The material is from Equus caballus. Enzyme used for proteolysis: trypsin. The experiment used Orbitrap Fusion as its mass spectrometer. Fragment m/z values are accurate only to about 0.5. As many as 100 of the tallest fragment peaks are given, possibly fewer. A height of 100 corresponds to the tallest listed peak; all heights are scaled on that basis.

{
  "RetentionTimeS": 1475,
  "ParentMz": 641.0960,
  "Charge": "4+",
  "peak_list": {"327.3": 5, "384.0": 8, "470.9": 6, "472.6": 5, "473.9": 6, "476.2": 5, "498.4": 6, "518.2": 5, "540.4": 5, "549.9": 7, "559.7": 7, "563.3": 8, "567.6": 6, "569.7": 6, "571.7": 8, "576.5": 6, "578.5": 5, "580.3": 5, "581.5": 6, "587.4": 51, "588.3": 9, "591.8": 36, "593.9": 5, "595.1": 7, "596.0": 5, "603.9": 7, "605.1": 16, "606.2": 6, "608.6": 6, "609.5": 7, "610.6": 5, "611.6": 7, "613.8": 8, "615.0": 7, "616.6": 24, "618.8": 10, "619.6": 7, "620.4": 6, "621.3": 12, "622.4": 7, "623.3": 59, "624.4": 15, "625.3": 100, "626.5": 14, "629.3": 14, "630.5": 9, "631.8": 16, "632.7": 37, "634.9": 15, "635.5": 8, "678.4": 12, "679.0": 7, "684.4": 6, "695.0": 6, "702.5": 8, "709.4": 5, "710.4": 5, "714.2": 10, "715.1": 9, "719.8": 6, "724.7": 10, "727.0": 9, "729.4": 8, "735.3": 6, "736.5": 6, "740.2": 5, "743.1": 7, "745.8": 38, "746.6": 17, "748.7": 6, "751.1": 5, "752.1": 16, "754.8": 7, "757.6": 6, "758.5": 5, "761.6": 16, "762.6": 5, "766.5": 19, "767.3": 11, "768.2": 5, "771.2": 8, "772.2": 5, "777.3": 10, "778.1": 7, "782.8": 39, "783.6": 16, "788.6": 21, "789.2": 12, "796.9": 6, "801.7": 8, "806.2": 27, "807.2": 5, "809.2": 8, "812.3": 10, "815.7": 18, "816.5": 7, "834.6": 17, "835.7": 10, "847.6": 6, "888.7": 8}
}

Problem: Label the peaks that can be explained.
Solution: 766.5: y6+ | 634.9: y11++ | 752.1: y13++ +M(ox)S | 727.0: y19+++ | 745.8: y20+++ +G | 327.3: b3+ +VVQ | 834.6: b16++ | 623.3: b6-H2O+ | 806.2: b15++ or b22+++ | 624.4: b6-H2O+ 13C | 767.3: y6+ 13C

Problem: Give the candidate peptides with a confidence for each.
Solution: VVQGKEPAHLM(ox)SLFGGKPM(ox)IVYK
Assignment confidence: secure